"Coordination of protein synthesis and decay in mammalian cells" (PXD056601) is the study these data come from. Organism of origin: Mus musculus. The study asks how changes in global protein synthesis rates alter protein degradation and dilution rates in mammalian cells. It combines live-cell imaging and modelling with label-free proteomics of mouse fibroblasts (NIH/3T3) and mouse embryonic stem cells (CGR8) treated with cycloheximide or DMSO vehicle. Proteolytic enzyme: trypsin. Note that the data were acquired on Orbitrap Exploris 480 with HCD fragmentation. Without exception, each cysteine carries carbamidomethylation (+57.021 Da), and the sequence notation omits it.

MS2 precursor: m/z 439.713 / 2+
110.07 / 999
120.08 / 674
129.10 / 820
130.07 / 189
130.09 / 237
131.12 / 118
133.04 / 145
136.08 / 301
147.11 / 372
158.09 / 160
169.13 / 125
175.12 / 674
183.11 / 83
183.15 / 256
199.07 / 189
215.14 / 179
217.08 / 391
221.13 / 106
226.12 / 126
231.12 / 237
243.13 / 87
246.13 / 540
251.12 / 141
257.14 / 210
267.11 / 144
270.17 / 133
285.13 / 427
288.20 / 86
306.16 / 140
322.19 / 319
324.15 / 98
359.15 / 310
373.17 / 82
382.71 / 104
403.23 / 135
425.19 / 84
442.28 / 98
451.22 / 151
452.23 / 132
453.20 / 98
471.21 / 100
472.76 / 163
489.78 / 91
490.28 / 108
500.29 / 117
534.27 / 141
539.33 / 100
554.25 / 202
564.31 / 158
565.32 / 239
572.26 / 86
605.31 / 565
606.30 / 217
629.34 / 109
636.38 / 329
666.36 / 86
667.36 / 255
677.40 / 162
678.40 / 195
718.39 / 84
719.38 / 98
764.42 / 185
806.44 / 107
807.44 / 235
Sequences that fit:
#1 CLAMIDR, probability 0.99
PTMs: only the fixed ones
Calculated monoisotopic mass: 877.4150 Da
Bond coverage: 5 of 6
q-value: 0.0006
Neutral mass: 877.411 Da
Order not shown by the fragments: I5-D6
Peaks accounted for:
  175.12 y1
  403.23 y3
  534.27 y4
  605.31 y5
  718.39 y6
  158.09 y1-NH3
  133.04 a1
  246.13 a2